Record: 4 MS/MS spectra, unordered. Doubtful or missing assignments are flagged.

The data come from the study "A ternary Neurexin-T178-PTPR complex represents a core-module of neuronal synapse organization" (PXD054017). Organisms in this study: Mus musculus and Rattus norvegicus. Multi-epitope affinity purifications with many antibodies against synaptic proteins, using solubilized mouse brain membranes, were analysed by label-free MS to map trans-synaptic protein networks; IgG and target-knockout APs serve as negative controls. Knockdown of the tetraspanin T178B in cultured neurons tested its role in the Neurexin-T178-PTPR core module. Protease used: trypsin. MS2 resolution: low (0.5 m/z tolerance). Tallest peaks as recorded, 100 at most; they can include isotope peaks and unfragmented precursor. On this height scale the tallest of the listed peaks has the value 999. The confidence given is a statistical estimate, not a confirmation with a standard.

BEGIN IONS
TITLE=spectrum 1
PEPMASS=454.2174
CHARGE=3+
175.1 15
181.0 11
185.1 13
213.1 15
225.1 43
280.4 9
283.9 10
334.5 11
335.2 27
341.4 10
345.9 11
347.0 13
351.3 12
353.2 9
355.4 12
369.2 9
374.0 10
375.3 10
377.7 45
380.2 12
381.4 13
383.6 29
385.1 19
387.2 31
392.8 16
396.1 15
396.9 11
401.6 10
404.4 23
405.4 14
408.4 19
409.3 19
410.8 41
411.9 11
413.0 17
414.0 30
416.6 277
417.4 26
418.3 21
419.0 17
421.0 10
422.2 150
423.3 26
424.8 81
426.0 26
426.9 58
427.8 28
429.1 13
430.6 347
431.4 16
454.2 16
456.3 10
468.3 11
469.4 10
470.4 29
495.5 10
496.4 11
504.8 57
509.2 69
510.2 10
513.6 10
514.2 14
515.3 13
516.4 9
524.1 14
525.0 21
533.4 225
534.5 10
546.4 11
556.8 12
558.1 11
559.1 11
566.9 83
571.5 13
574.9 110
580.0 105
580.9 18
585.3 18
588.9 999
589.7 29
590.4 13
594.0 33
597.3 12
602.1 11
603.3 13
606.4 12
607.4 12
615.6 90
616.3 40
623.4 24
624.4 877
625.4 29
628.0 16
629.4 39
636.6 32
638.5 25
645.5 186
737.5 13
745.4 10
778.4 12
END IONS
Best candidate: LVT(-18.01)GDRNNSSC(+57.02)R - probable, 85%; else something else - unlikely, 15%
Chemical formula: C52H89N21O20S | Mass error: -0.7 ppm | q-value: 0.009
Peak labels:
ion	m/z
y3	422.2
y4	509.2
y5	623.4
y9^2	533.4
y10^2	574.9
y11^3	416.6
b8^2	426.9
b9^2	470.4
b11^2	594.0
y11-18^2 or y11-17^2	615.6
y11^2 or b6	624.4
y3 M+1	423.3
y4 M+1	510.2

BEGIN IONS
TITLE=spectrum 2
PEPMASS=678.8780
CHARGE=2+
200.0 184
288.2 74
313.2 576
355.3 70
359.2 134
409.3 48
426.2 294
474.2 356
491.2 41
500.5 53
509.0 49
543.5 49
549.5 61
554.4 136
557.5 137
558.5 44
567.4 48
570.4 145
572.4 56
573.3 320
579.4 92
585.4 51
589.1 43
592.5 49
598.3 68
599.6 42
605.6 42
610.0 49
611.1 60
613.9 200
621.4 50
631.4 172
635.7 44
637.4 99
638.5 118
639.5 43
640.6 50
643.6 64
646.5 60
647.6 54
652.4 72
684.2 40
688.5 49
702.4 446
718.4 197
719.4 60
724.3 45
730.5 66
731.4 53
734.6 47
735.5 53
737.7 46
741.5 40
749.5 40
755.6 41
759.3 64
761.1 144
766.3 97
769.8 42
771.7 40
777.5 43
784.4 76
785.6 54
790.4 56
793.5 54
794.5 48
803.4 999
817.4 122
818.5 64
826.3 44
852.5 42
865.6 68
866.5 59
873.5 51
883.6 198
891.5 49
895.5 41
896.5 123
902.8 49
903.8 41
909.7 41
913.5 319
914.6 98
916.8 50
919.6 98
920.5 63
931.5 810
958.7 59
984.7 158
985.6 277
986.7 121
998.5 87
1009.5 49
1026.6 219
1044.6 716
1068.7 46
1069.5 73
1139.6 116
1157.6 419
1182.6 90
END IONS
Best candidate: (+57.02)-AAILQTEVDALR - likely, 70%; else something else - unlikely, 30%
Peak labels:
ion	m/z
y2	288.2
y3	359.2
y4	474.2
y5	573.3
y6	702.4
y7	803.4
y8	931.5
y9	1044.6
y10	1157.6
y10^2	579.4
b2	200.0
b3	313.2
b4	426.2
b5	554.4
b7	784.4
b8	883.6
b9	998.5
b10	1069.5
b11	1182.6
y9-18	1026.6
y10-18	1139.6
y10-18^2	570.4
b6-18	637.4

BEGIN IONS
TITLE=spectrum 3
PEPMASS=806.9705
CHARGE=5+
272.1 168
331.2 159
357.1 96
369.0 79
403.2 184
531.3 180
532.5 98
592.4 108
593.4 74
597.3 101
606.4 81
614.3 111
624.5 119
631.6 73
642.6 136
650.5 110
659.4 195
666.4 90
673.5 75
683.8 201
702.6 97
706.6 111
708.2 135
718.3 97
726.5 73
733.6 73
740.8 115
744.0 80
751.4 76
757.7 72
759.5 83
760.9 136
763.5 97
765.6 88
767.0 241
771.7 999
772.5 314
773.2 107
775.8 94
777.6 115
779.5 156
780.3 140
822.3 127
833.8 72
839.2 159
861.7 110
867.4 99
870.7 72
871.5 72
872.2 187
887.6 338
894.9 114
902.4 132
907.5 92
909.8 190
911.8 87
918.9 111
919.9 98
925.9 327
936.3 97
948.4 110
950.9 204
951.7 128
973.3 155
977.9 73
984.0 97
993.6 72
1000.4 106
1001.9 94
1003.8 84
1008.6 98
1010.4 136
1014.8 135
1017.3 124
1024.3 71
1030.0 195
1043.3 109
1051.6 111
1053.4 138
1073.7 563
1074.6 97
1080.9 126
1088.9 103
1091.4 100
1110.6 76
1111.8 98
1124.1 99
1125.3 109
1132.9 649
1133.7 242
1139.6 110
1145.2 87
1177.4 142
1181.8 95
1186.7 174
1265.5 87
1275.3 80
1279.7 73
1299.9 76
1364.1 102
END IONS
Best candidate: AC(+57.02)VN(+0.98)GIAWAPHSSC(+57.02)HIC(+57.02)TAADDHQALIWDIQQMPR - possible, 50%; else AC(+57.02)VNGIAWAPHSSC(+57.02)HIC(+57.02)TAADDHQ(+0.98)ALIWDIQQMPR - unlikely, 30%; else AC(+57.02)VNGIAWAPHSSC(+57.02)HIC(+57.02)TAADDHQALIWDIQQMPR selected as M+1 - unlikely, 10%
Protein match: DDB1- and CUL4-associated factor 7 (Dcaf7, P61963) | Taxon: Mus musculus
Peak labels under the best match:
ion	m/z
y2	272.1
y3	403.2
y4	531.3
y5	659.4
y7	887.6
y8	1073.7
y9	1186.7
y10	1299.9
b3	331.2
b12	1265.5
y8 M+1	1074.6

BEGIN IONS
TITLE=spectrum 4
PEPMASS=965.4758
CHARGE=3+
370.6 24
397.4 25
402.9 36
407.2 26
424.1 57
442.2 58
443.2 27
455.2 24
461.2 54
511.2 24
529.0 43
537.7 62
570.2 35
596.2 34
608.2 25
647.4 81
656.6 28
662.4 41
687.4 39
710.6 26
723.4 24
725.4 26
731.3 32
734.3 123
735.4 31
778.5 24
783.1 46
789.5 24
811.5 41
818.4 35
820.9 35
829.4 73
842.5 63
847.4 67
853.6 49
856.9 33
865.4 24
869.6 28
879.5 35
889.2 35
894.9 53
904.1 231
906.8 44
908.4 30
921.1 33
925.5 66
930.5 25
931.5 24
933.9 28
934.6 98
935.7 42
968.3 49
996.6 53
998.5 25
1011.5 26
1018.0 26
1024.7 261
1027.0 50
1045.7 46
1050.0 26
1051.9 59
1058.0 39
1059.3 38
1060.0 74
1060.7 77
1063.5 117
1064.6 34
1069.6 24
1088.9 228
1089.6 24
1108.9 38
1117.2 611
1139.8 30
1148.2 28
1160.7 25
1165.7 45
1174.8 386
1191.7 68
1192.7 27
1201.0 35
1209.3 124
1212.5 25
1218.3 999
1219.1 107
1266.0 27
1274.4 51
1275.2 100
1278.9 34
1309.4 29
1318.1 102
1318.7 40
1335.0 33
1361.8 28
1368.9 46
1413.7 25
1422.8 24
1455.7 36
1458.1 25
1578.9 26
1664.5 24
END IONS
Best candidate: SATSLSN(+0.98)GGAIQTQESGIKESLSWGTQR - probable, 90%
Chemical formula: C120H196N36O47 | Mass error: +0.1 ppm | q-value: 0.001
Peak labels:
ion	m/z
y4	461.2
y5	647.4
y6	734.3
y8	934.6
y9	1063.5
y10	1191.7
y12	1361.8
y14^2	789.5
y15^2	853.6
y16^2	904.1
y20^2	1088.9
y21^2	1117.2
y22^2	1174.8
y23^2	1218.3
y25^2	1318.1
y26^2	1368.9
b7	662.4
b21^2 or y18^2	1024.7
y6 M+1	735.4
y8 M+1	935.7
y9 M+1	1064.6
y10 M+1	1192.7